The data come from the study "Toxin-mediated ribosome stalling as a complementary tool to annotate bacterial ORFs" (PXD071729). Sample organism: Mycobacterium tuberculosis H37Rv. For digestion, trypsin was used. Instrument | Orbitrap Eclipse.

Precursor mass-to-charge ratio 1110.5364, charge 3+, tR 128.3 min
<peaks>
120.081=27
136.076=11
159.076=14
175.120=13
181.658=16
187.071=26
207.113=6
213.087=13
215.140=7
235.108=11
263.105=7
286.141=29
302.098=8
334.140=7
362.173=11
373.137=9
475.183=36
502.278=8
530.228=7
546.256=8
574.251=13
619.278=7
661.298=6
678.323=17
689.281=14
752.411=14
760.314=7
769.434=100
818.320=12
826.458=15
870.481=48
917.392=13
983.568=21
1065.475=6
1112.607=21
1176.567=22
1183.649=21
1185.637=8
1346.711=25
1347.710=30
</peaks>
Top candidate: DAVFDAPDFDVDEVFTTVYAEITPGLQAQR
Reliability: 0.90
Modified residues: none | Theoretical neutral mass: 3328.5776 Da | Precursor mass error: +2.9 ppm | Bond coverage: 11 of 29 | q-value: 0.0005 | Taxon: Mycobacterium tuberculosis | Precursor neutral mass: 3328.587 Da | Residues the ladder does not order: D1-A2, F4-A6, P7-V18, P24-L26, Q27-Q29
What each peak is: y1 (175.120), y4 (502.278), y7 (769.434), y8 (870.481), y9 (983.568), y10 (1112.607), y11 (1183.649), y12 (1346.711), b2 (187.071), b3 (286.141), b6 (619.278), y7-17 (752.411), b5-18 (530.228), a2 (159.076), int(YA-28) (207.113), int(PD) (213.087), int(IT) (215.140), int(YA) (235.108), int(FD) (263.105), int(FDA) (334.140), int(VFD) (362.173), int(PDFD) (475.183), int(PDFDV) (574.251), int(PDFDVD) (689.281), F immonium (120.081), Y immonium (136.076), y12 iso1 (1347.710)